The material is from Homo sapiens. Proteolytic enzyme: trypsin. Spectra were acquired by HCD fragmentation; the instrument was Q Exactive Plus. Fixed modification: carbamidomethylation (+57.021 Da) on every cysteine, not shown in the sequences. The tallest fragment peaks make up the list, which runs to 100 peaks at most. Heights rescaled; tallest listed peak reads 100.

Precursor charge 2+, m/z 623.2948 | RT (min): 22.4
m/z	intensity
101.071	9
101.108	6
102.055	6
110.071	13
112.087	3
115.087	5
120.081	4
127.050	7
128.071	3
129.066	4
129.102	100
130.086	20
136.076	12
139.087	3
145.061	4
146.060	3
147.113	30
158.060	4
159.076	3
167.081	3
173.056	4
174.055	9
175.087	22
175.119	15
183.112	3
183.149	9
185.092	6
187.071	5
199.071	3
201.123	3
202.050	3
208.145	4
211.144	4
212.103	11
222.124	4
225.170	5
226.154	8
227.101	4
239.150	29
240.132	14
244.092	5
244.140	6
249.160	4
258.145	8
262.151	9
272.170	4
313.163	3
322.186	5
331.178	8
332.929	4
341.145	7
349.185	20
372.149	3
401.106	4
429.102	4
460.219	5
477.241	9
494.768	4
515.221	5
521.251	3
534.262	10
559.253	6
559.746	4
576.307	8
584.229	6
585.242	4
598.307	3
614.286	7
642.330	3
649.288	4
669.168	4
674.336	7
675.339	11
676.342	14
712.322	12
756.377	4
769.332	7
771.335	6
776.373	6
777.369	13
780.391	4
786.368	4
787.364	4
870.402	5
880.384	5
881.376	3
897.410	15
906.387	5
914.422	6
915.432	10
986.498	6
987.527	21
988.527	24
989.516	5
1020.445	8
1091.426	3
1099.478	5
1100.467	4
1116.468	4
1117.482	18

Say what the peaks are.
147.113 -> y1 +K, 349.185 -> y2 +W[Oxidation], 477.241 -> y3 +Q, 534.262 -> y4 +G, 649.288 -> y5 +D, 906.387 -> y8 +EGA, 1020.445 -> y9 +N, 1117.482 -> y10 +P, 559.253 -> y10²⁺, 226.154 -> b2 +KP, 712.322 -> b7, 769.332 -> b8 +G, 897.410 -> b9 +Q, 1099.478 -> b10 +W[Oxidation], 129.102 -> y1-H2O, 130.086 -> y1-NH3, 460.219 -> y3-NH3, 1100.467 -> y10-NH3, 208.145 -> b2-H2O, 322.186 -> b3-H2O, 880.384 -> b9-NH3, 101.108 -> a1, 614.286 -> p-H2O²⁺, 244.092 -> GAD internal, 341.145 -> PNE internal, 372.149 -> NEGA internal, 584.229 -> PNEGAD internal, 101.071 -> immonium Q, 102.055 -> immonium E

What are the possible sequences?
- KPNEGADGQW[Oxidation]K 0.90